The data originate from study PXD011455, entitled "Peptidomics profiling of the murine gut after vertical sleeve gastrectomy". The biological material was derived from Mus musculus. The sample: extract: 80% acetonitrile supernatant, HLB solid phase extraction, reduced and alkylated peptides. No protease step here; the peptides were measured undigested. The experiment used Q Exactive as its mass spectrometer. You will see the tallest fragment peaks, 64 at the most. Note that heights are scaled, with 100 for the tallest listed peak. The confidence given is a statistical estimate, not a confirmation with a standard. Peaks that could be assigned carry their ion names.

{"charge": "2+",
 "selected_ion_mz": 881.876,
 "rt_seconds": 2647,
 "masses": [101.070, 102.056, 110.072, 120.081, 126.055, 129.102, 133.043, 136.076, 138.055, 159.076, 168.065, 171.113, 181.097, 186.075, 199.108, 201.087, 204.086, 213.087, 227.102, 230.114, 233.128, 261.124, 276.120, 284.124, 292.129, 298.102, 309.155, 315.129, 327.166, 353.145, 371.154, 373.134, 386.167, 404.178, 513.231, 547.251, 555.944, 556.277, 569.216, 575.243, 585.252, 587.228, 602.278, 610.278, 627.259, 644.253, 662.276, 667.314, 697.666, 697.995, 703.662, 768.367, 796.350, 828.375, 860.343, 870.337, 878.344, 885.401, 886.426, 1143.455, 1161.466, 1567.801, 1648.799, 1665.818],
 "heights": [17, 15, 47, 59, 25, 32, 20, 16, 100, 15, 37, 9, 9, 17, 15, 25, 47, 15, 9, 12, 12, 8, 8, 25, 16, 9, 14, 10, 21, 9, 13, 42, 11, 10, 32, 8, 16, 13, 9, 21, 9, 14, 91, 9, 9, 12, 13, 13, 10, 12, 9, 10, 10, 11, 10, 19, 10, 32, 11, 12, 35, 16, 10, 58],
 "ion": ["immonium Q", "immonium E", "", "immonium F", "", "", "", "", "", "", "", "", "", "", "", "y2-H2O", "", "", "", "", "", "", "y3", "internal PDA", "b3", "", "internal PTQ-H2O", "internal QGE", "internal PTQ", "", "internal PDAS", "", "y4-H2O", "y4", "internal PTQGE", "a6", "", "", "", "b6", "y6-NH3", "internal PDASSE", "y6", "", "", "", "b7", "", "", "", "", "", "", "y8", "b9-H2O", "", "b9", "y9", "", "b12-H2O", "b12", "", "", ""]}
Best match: SGFPDASSEGPEPTQGEA (0.90)
Calculated monoisotopic mass: 1761.7330 Da; Bond coverage: 8 of 17; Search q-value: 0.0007; Protein match: Caveolae-associated protein 1 (Cavin1, O54724); Protein's organism: Mus musculus; Measured neutral mass: 1761.737 Da